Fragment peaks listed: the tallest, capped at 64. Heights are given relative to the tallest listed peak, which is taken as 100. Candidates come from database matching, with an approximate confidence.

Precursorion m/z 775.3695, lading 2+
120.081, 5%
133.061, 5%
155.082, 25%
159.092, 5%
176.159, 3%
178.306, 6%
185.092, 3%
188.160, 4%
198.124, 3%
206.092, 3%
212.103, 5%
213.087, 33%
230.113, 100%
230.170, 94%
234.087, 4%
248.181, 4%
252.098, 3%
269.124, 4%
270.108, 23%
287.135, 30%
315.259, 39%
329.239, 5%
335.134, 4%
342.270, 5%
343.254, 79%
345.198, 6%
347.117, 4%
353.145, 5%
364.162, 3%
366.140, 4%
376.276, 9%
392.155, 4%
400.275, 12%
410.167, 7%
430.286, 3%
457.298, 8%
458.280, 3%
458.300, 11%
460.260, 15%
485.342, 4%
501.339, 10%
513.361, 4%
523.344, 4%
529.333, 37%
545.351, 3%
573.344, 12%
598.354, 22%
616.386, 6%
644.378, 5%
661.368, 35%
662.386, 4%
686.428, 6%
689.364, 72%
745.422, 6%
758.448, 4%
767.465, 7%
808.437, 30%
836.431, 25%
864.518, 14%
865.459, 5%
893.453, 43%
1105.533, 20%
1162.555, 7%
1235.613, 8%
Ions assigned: y1+ (133.061), y2+ (230.113), y3+ (287.135), b1+ (343.254), b2+ (529.333), b3+ (689.364), b4+ (836.431), b5+ (893.453), b7+ (1105.533), b8+ (1162.555), y2-H2O+ (212.103), y2-NH3+ (213.087), y3-H2O+ (269.124), y3-NH3+ (270.108), a1+ (315.259), a2+ (501.339), a3+ (661.368), a4+ (808.437), a5+ (865.459), internal GP (155.082), internal WC(cam) (347.117), immonium F (120.081), immonium W (159.092), whole tag (230.170)
Call: (tmt)-IWC(cam)FGPDGTGPN (prob. 0.99)
Molecular formula: C67[13C]4H101N16[15N]O20S
Theoretical neutral mass: 1548.7234 Da
Precursor mass error: +0.7 ppm
Explained intensity: 75%
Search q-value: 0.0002
Taxon: Mus musculus
Observed mass: 1548.724 Da
Specificity: one end was not made by the enzyme

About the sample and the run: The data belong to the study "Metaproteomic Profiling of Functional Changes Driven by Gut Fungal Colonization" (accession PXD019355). The sample material stems from Mus musculus. Experimental condition: material: jejunal tissue. Proteins were subjected to digestion with trypsin. Fragmentation was carried out by HCD, with Orbitrap Fusion Lumos as the instrument.